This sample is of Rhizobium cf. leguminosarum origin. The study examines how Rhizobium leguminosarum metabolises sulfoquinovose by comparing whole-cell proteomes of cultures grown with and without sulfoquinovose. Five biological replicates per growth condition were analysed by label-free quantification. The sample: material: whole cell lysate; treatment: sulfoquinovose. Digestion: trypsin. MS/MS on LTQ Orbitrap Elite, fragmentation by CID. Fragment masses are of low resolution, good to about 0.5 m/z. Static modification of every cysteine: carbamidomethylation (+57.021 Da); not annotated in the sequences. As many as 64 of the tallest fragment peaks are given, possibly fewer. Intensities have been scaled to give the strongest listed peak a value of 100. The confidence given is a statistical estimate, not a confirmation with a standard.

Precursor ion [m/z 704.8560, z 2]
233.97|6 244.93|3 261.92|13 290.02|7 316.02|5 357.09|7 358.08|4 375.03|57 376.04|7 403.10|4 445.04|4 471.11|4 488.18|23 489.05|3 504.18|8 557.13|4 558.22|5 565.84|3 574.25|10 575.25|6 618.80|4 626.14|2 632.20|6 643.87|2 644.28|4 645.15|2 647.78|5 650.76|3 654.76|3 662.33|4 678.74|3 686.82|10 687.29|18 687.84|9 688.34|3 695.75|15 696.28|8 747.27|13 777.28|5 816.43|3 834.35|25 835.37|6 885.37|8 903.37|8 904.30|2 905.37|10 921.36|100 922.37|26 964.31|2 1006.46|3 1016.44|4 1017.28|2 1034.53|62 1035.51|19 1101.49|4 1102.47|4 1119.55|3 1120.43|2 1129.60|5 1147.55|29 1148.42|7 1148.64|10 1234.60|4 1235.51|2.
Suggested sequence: NFLLSSDQTIDR
Confidence: very high
Formula: C60H97N17O22
Monoisotopic mass: 1407.6994 Da
Error: -1.4 ppm
Bonds covered: 11 of 11
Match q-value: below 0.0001
Measured neutral mass: 1407.697 Da
Order not shown by the fragments: none
Ions assigned:
233.97|6[a2] 244.93|3[b2-NH3] 261.92|13[b2] 290.02|7[y2] 316.02|5[unassigned] 357.09|7[b3-H2O] 358.08|4[unassigned] 375.03|57[b3] 376.04|7[b3 13C] 403.10|4[y3] 445.04|4[unassigned] 471.11|4[b4-NH3] 488.18|23[b4] 489.05|3[b4 13C] 504.18|8[y4] 557.13|4[unassigned] 558.22|5[b5-NH3] 565.84|3[unassigned] 574.25|10[y10²⁺] 575.25|6[b5] 618.80|4[unassigned] 626.14|2[unassigned] 632.20|6[y5] 643.87|2[unassigned] 644.28|4[b6-H2O] 645.15|2[unassigned] 647.78|5[y11²⁺] 650.76|3[unassigned] 654.76|3[unassigned] 662.33|4[b6] 678.74|3[unassigned] 686.82|10[unassigned] 687.29|18[unassigned] 687.84|9[unassigned] 688.34|3[unassigned] 695.75|15[p-H2O²⁺] 696.28|8[unassigned] 747.27|13[y6] 777.28|5[b7] 816.43|3[unassigned] 834.35|25[y7] 835.37|6[y7 13C] 885.37|8[unassigned] 903.37|8[y8-H2O] 904.30|2[unassigned] 905.37|10[b8] 921.36|100[y8] 922.37|26[y8 13C] 964.31|2[unassigned] 1006.46|3[b9] 1016.44|4[y9-H2O] 1017.28|2[y9-H2O 13C] 1034.53|62[y9] 1035.51|19[y9 13C] 1101.49|4[b10-H2O] 1102.47|4[unassigned] 1119.55|3[b10] 1120.43|2[b10 13C] 1129.60|5[y10-H2O] 1147.55|29[y10] 1148.42|7[y10 13C] 1148.64|10[unassigned] 1234.60|4[b11] 1235.51|2[b11 13C].